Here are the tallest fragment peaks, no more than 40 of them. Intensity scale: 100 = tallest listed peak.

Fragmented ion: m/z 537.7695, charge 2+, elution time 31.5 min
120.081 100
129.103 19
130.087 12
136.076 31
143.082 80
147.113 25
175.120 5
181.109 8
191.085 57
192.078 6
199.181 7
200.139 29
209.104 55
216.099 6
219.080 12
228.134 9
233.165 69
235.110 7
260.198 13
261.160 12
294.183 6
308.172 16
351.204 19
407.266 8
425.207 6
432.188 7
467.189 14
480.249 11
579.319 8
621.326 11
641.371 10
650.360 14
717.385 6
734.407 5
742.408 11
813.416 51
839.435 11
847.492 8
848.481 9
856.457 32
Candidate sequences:
  SMNTSFFLK [99%]
Modified residues: none; Elemental formula: C49H75N11O14S; Theoretical neutral mass: 1073.5216 Da; Precursor mass error: +2.7 ppm; Share of listed intensity explained: 37%; Bonds covered: 6 of 8; Residues the ladder does not order: S1-M2, S5-F6
Peak assignments: 120.081 is imm F | 129.103 is y1-H2O | 130.087 is y1-NH3 | 147.113 is y1 | 191.085 is a2 | 219.080 is b2 | 260.198 is y2 | 407.266 is y3 | 641.371 is y5 | 742.408 is y6 | 839.435 is y7-NH3 | 856.457 is y7
Probably mixed in: NIILPVYDK/2 at m/z 537.81, with 228.134 is b2 | 425.207 is y3 | 621.326 is y5 | 734.407 is y6 | 847.492 is y7

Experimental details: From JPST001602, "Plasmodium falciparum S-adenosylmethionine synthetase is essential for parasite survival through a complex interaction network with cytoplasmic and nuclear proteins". Recorded for this sample: organism: Plasmodium falciparum; strain: NF54; extract: streptavidin pull-down of biotinylated proteins; method: nanoLC-MS/MS Orbitrap Exploris 480 DDA positive mode. Digestion of the proteins employed trypsin. Ions fragmented via HCD.